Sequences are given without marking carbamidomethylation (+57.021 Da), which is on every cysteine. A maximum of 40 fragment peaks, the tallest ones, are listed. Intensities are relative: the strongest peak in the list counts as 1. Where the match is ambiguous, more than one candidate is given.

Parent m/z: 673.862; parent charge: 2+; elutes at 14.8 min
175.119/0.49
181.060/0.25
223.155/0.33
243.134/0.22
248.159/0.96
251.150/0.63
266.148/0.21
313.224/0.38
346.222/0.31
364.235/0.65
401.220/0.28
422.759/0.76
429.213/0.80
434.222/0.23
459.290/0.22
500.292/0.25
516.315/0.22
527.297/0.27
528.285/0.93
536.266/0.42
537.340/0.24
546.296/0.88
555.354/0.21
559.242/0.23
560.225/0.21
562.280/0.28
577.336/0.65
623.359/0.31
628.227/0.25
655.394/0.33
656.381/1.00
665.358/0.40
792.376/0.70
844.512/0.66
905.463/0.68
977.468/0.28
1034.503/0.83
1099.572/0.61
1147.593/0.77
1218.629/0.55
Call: KAIELTEQADTK - 0.99
Modified residues: none
Molecular formula: C57H99N15O22
Explained intensity: 36%
Protein: Small ribosomal subunit protein uS3c (rps3, Q3C1L6)
Protein positions: 147-158
Fragment assignments: 248.16: y2 | 313.22: b3 | 434.22: y4 | 537.34: b5-18 | 555.35: b5 | 562.28: y5 | 665.36: parent-17^2+ | 792.38: y7 | 905.46: y8 | 1034.50: y9 | 1099.57: b10 | 1147.59: y10 | 1218.63: y11

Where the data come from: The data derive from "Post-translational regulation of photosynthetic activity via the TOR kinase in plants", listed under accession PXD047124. The sample was prepared from Nicotiana benthamiana. The study asks how TOR kinase regulates the chloroplast ppGpp synthase RSH3. Proteomic runs in Nicotiana benthamiana leaves test proximity labelling of proteins by TurboID-LST8 against a TurboID-YFP control (with or without co-expressed RSH3-GFP, 30 min or 2 h biotin). They also map phosphosites on immunoprecipitated RSH3 N-terminal region-GFP after TOR inhibition with AZD-8055 or a mock control. The sample was digested using trypsin. Spectra were acquired by HCD fragmentation; the instrument was Q Exactive.